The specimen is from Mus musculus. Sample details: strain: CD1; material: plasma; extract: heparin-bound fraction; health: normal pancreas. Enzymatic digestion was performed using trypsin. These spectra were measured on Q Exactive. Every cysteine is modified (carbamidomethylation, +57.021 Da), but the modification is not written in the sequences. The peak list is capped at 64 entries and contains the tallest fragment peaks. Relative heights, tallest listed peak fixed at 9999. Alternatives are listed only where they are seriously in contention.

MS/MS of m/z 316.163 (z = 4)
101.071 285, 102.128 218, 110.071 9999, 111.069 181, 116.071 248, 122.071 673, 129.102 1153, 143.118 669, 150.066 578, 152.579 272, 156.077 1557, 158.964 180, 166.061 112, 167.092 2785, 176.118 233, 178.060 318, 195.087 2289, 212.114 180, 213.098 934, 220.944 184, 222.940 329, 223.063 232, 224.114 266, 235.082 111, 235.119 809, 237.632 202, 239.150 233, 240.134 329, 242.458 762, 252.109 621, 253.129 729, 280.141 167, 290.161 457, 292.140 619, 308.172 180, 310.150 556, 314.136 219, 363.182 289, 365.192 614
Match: HGLGHGHQKPHG 99%
Modified residues: none; Chemical formula: C54H80N22O14; Calculated monoisotopic mass: 1260.6224 Da; Share of listed intensity explained: 66%; Observed mass: 1260.623 Da
Assignments:
m/z 213.098: y2
m/z 310.150: y3
m/z 195.087: b2
m/z 308.172: b3
m/z 365.192: b4
m/z 280.141: b6 2+
m/z 292.140: y3-H2O
m/z 290.161: b3-H2O
m/z 167.092: a2
m/z 235.119: int(PH)
m/z 252.109: int(GHG)
m/z 101.071: immonium Q
m/z 110.071: immonium H